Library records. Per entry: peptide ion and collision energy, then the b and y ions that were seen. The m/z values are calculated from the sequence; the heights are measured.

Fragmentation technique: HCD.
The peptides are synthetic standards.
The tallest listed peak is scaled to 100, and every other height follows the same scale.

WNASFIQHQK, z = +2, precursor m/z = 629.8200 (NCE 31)
* 147.113 <11> y(1)
* 275.171 <20> y(2)
* 301.130 <75> b(2)
* 327.190 <2> y(5)^2
* 372.167 <28> b(3)
* 400.724 <3> y(6)^2
* 412.230 <64> y(3)
* 444.240 <7> y(7)^2
* 459.199 <4> b(4)
* 479.759 <17> y(8)^2
* 536.780 <22> y(9)^2
* 540.289 <35> y(4)
* 606.267 <3> b(5)
* 653.373 <41> y(5)
* 719.351 <4> b(6)
* 800.441 <45> y(6)
* 847.410 <1> b(7)
* 887.473 <78> y(7)
* 958.510 <100> y(8)
* 984.469 <5> b(8)
* 1072.553 <46> y(9)
* 1112.527 <4> b(9)

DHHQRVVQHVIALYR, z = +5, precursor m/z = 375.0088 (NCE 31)
* 169.595 <1> y(2)^2
* 175.119 <33> y(1)
* 253.093 <16> b(2)
* 337.660 <3> b(5)^2
* 338.182 <100> y(2)
* 379.860 <18> b(9)^3
* 387.194 <5> b(6)^2
* 390.152 <3> b(3)
* 412.883 <7> b(10)^3
* 436.728 <7> b(7)^2
* 450.578 <2> b(11)^3
* 451.266 <18> y(3)
* 474.257 <1> b(12)^3
* 500.757 <45> b(8)^2
* 522.303 <16> y(4)
* 569.287 <49> b(9)^2
* 618.821 <9> b(10)^2
* 635.388 <2> y(5)
* 872.449 <3> b(7)
* 1000.507 <15> b(8)

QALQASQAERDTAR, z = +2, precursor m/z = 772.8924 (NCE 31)
* 175.119 <45> y(1)
* 200.103 <18> b(2)
* 246.156 <6> y(2)
* 313.187 <28> b(3)
* 347.204 <100> y(3)
* 462.231 <14> y(4)
* 512.283 <4> b(5)
* 552.773 <5> y(10)^2
* 616.803 <6> y(11)^2
* 618.332 <14> y(5)
* 673.345 <18> y(12)^2
* 708.863 <4> y(13)^2
* 747.374 <5> y(6)
* 946.470 <3> y(8)
* 1083.554 <4> b(10)
* 1198.581 <75> b(11)
* 1370.666 <20> b(13)

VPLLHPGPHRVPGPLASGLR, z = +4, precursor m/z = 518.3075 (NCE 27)
* 197.128 <4> b(2)
* 345.224 <2> y(3)
* 357.719 <1> b(7)^2
* 432.257 <6> y(4)
* 452.933 <4> y(13)^3
* 453.267 <2> b(13)^3
* 503.294 <8> y(5)
* 504.292 <39> y(15)^3
* 549.978 <9> y(16)^3
* 552.825 <1> b(10)^2
* 560.355 <3> b(5)
* 587.673 <12> y(17)^3
* 616.378 <2> y(6)
* 625.367 <32> y(18)^3
* 630.370 <4> y(12)^2
* 657.718 <100> y(19)^3
* 678.897 <7> y(13)^2
* 679.396 <6> b(13)^2
* 707.407 <5> y(14)^2
* 755.934 <33> y(15)^2
* 770.452 <2> y(8)
* 824.463 <3> y(16)^2
* 867.505 <2> y(9)
* 881.005 <1> y(17)^2

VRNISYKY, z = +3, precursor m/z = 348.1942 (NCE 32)
* 182.081 <8> y(1)
* 185.614 <1> b(3)^2
* 256.177 <34> b(2)
* 285.672 <2> b(5)^2
* 310.176 <41> y(2)
* 367.203 <15> b(6)^2
* 370.220 <100> b(3)
* 473.239 <7> y(3)
* 483.304 <13> b(4)
* 560.271 <8> y(4)

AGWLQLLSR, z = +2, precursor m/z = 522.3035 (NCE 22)
* 129.066 <3> b(2)
* 175.119 <7> y(1)
* 262.151 <37> y(2)
* 315.145 <61> b(3)
* 365.235 <5> y(6)^2
* 375.235 <30> y(3)
* 428.229 <34> b(4)
* 458.274 <53> y(7)^2
* 486.785 <8> y(8)^2
* 488.319 <43> y(4)
* 556.288 <16> b(5)
* 616.378 <100> y(5)
* 669.372 <14> b(6)
* 729.462 <69> y(6)
* 782.456 <17> b(7)
* 869.488 <3> b(8)
* 915.541 <6> y(7)
* 972.562 <4> y(8)

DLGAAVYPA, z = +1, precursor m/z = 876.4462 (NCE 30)
* 187.108 <44> y(2)
* 229.118 <5> b(2)
* 286.140 <23> b(3)
* 350.171 <31> y(3)
* 357.177 <35> b(4)
* 428.214 <100> b(5)
* 527.282 <45> b(6)
* 690.346 <6> b(7)

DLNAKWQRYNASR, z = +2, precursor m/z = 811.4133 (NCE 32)
* 175.119 <23> y(1)
* 229.118 <8> b(2)
* 343.161 <23> b(3)
* 414.198 <8> b(4)
* 610.294 <8> y(5)
* 753.900 <100> y(12)^2

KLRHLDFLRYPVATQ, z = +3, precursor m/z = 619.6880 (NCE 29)
* 147.076 <55> y(1)
* 248.124 <37> y(2)
* 319.161 <3> y(3)
* 324.719 <3> b(5)^2
* 382.232 <7> b(6)^2
* 398.287 <3> b(3)
* 455.767 <2> b(7)^2
* 512.309 <1> b(8)^2
* 515.282 <1> y(5)
* 535.346 <1> b(4)
* 590.359 <7> b(9)^2
* 671.891 <8> b(10)^2
* 720.417 <3> b(11)^2
* 763.457 <10> b(6)
* 769.951 <48> b(12)^2
* 805.470 <100> b(13)^2
* 855.994 <41> b(14)^2
* 864.981 <3> y(14)^2
* 1094.599 <2> y(9)

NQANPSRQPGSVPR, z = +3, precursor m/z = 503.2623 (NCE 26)
* 243.109 <23> b(2)
* 306.677 <4> y(6)^2
* 314.146 <8> b(3)
* 428.189 <4> b(4)
* 448.720 <1> b(8)^2
* 515.294 <3> y(5)
* 540.799 <59> y(10)^2
* 597.821 <46> y(11)^2
* 612.346 <10> y(6)
* 633.339 <100> y(12)^2
* 697.368 <2> y(13)^2
* 740.405 <1> y(7)
* 896.433 <1> b(8)

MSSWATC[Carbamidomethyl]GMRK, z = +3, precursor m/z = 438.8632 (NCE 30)
* 147.113 <24> y(1)
* 219.080 <15> b(2)
* 303.214 <3> y(2)
* 306.112 <2> b(3)
* 326.157 <5> y(5)^2
* 376.681 <16> y(6)^2
* 412.199 <25> y(7)^2
* 491.276 <32> y(4)
* 505.239 <38> y(8)^2
* 548.755 <29> y(9)^2
* 592.271 <48> y(10)^2
* 651.307 <53> y(5)
* 752.354 <79> y(6)
* 823.391 <100> y(7)
* 1009.471 <10> y(8)

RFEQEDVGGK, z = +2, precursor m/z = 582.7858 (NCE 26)
* 147.113 <15> y(1)
* 204.134 <17> y(2)
* 261.156 <28> y(3)
* 360.224 <85> y(4)
* 403.177 <2> b(6)^2
* 433.219 <7> b(3)
* 475.251 <25> y(5)
* 561.278 <3> b(4)
* 690.321 <7> b(5)
* 805.348 <100> b(6)
* 904.416 <25> b(7)
* 961.437 <18> b(8)
* 1008.463 <3> y(9)
* 1018.459 <16> b(9)

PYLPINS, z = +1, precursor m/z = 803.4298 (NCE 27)
* 220.093 <14> y(2)
* 261.123 <18> b(2)
* 333.177 <2> y(3)
* 374.207 <18> b(3)
* 430.230 <100> y(4)
* 471.260 <8> b(4)
* 543.314 <14> y(5)
* 584.344 <7> b(5)
* 698.387 <5> b(6)